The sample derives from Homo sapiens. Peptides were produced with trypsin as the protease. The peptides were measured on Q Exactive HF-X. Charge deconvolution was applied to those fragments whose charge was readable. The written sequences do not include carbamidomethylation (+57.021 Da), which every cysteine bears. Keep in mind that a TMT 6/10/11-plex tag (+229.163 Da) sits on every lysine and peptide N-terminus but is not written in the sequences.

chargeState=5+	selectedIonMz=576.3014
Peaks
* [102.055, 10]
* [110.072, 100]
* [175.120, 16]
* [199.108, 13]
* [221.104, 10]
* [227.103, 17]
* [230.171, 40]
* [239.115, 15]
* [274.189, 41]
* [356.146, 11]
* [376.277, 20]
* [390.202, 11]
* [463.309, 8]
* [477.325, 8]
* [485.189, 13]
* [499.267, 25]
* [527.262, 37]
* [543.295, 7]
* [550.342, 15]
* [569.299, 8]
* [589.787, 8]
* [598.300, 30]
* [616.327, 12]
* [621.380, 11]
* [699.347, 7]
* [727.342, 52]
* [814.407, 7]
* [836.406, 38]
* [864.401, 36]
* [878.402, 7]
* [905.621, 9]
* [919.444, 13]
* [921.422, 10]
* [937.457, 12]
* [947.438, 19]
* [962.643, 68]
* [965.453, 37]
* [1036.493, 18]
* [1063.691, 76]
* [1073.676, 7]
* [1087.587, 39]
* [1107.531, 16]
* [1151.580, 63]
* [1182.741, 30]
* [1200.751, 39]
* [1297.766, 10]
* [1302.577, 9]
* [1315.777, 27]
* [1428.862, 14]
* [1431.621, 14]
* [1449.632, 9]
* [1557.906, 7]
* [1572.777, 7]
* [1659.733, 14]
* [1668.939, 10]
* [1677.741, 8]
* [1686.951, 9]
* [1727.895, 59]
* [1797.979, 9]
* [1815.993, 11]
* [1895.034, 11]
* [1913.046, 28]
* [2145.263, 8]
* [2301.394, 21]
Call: CHAEHTPEEEIDHTGAKTK [99%]
Mods: only the fixed ones
Calculated monoisotopic mass: 2876.4695 Da
Matched intensity: 71%
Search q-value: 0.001
Protein match: Heat shock 70 kDa protein 4L (HSPA4L, O95757)
Residues: 540-558
Observed mass: 2876.471 Da
Peak assignments: y1 = 376.277 | y2 = 477.325 | y4 = 905.621 | y5 = 962.643 | y6 = 1063.691 | y7 = 1200.751 | y8 = 1315.777 | y9 = 1428.862 | y10 = 1557.906 | y11 = 1686.951 | y12 = 1815.993 | y13 = 1913.046 | b1 = 390.202 | b2 = 527.262 | b3 = 598.300 | b4 = 727.342 | b5 = 864.401 | b6 = 965.453 | b10 = 1449.632 | b12 = 1677.741 | y7-H2O = 1182.741 | y8-H2O = 1297.766 | y11-H2O = 1668.939 | y12-H2O = 1797.979 | y13-H2O = 1895.034 | b6-H2O = 947.438 | b9-H2O = 1302.577 | b10-H2O = 1431.621 | b12-H2O = 1659.733 | a2 = 499.267 | a4 = 699.347 | a5 = 836.406 | a6 = 937.457 | int TP = 199.108 | int HT-H2O = 221.104 | int PE = 227.103 | int HT = 239.115 | int PEE = 356.146 | int PEEE = 485.189 | E immonium = 102.055 | H immonium = 110.072 | intact tag = 230.171